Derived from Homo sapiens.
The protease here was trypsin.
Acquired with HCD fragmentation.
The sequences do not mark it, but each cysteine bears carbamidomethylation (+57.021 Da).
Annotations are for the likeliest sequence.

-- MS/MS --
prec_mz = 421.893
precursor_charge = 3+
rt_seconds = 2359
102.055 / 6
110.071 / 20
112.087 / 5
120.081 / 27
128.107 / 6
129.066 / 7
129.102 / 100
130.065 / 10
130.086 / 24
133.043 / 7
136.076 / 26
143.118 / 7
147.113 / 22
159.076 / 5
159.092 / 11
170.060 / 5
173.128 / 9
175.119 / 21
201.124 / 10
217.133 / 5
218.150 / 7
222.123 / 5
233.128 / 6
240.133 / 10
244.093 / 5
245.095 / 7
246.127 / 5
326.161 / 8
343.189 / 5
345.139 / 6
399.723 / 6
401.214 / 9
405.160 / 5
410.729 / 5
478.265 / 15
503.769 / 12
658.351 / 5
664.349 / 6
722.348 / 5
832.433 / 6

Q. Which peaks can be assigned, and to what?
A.
147.11,y1 +K
664.35,y5
410.73,y6++ +R
503.77,y7++ +W
129.10,y1-H2O
130.09,y1-NH3
240.13,b2-H2O
102.06,a1
405.16,int. PFC
112.09,imm R-NH3
120.08,imm F
133.04,imm C(cam)
159.09,imm W

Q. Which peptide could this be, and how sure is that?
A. EKWRPFCLK
Est. probability: 99%

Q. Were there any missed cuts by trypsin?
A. 1; cleavage was missed after K2.

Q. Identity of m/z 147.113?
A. At m/z 147.113 the ion is y1, which denotes the last residue (K), charge 1+.

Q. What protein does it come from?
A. Protein PBDC1 (PBDC1, Q9BVG4), residues 99 to 107.